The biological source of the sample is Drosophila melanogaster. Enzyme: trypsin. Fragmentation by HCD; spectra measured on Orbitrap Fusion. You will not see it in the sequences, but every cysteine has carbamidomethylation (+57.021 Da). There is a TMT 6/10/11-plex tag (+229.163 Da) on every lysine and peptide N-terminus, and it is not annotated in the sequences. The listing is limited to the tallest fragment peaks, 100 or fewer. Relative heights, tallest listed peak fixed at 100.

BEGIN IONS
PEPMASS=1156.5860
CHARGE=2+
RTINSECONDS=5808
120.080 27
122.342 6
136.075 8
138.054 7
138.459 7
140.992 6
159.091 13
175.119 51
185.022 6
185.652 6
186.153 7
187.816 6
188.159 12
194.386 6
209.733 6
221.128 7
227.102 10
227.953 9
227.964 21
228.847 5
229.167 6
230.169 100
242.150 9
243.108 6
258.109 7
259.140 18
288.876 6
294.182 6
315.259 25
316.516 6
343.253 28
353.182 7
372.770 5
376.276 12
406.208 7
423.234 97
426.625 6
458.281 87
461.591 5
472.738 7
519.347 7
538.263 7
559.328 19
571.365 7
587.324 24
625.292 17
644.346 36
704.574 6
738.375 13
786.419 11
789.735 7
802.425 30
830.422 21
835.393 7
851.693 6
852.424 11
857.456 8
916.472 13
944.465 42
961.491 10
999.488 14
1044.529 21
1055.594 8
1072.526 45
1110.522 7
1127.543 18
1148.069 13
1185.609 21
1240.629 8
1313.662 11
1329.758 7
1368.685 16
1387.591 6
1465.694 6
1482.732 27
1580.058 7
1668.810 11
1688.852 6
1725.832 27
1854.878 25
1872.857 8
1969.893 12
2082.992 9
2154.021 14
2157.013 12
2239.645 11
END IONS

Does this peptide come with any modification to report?
No, none to report.

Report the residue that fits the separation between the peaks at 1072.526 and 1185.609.
They sit 113.083 apart, and that matches leucine or isoleucine (L/I) (residue mass 113.084).

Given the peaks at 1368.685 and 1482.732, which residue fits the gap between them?
The peaks are 114.047 apart, matching asparagine (N) with residue mass 114.043.

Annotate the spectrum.
y1 +R (175.119) | y3 +FT (423.234) | y4 +D (538.263) | y5 +S (625.292) | y6 +L (738.375) | y7 +N (852.424) | y8 +F (999.488) | y9 +Q (1127.543) | y10 +I (1240.629) | y11 +Q (1368.685) | y12 +N (1482.732) | y13 +W (1668.810) | y14 +G (1725.832) | y15 +E (1854.878) | y16 +D (1969.893) | b1 +L (343.253) | b2 +D (458.281) | b3 +E (587.324) | b4 +G (644.346) | b5 +W (830.422) | b6 +N (944.465) | b7 +Q (1072.526) | b8 +I (1185.609) | b9 +Q (1313.662) | y2-NH3 (259.140) | y3-NH3 (406.208) | y7-NH3 (835.393) | y9-NH3 (1110.522) | y12-NH3 (1465.694) | a1 (315.259) | a3 (559.328) | a5 (802.425) | a6 (916.472) | a7 (1044.529) | p-NH3++ (1148.069) | int QI (242.150) | int NQ (243.108) | imm. F (120.080) | imm. W (159.091) | cleaved tag (230.169)

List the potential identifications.
LDEGWNQIQFNLSDFTR
Probability correct: 0.90

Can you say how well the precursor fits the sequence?
Error in ppm: +6.0 (calculated m/z 1156.5791).

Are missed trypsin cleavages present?
None present.